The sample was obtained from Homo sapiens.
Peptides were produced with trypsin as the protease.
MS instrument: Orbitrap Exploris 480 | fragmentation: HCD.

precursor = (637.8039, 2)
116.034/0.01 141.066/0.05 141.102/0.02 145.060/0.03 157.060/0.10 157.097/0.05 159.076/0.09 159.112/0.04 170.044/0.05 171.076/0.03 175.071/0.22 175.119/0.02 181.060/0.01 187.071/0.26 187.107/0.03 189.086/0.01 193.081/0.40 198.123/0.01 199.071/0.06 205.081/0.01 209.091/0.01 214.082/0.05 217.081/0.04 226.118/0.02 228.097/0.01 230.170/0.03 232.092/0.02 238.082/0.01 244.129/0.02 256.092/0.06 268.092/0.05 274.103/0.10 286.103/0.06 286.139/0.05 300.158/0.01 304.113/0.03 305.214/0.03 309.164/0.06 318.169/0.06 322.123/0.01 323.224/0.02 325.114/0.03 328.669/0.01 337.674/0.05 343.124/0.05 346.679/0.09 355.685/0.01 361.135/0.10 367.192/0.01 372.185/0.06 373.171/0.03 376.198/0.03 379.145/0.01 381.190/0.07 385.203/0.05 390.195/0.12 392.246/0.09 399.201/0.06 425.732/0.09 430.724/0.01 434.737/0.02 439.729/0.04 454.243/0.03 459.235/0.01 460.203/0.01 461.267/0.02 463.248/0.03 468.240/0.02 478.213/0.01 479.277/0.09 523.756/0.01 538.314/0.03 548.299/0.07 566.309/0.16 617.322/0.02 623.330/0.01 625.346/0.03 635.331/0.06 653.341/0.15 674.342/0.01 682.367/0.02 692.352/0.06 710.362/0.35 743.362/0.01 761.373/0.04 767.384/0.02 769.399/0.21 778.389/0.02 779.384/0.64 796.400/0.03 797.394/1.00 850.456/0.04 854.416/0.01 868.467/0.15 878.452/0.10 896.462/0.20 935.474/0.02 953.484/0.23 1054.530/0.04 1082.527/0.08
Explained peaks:
  193.08 y2 +SS
  322.12 y3 +E
  379.15 y4 +G
  478.21 y5 +V
  392.25 b1 +(+304.21)-S
  479.28 b2 +S
  566.31 b3 +S
  653.34 b4 +S
  710.36 b5 +G
  797.39 b6 +S
  896.46 b7 +V
  953.48 b8 +G
  1082.53 b9 +E
  175.07 y2-H2O
  304.11 y3-H2O
  361.14 y4-H2O
  460.20 y5-H2O
  461.27 b2-H2O
  548.30 b3-H2O
  635.33 b4-H2O
  692.35 b5-H2O
  779.38 b6-H2O
  878.45 b7-H2O
  935.47 b8-H2O
  538.31 a3
  625.35 a4
  682.37 a5
  769.40 a6
  868.47 a7
  1054.53 a9
  145.06 internal SG
  157.10 internal VG
  159.08 internal GE-CO
  159.11 internal SV-CO
  187.07 internal GE
  187.11 internal SV
  189.09 internal ES-CO
  199.07 internal ES-H2O
  214.08 internal SSG-H2O
  217.08 internal ES
  226.12 internal GSV-H2O
  232.09 internal SSG
  244.13 internal GSV
  256.09 internal GES-H2O
  274.10 internal GES
  286.14 internal VGE
  373.17 internal SVGE
  305.21 tag ion
Putative peptide: (+304.21)-SSSSGSVGESS
Match probability: 99%
Modified residues: a TMTpro tag on the N-terminus
Share of listed intensity explained: 76%
Source protein: Keratin, type I cytoskeletal 10 (KRT10, P13645)
Residues: 568-578
Peptide ends: one end was not made by the enzyme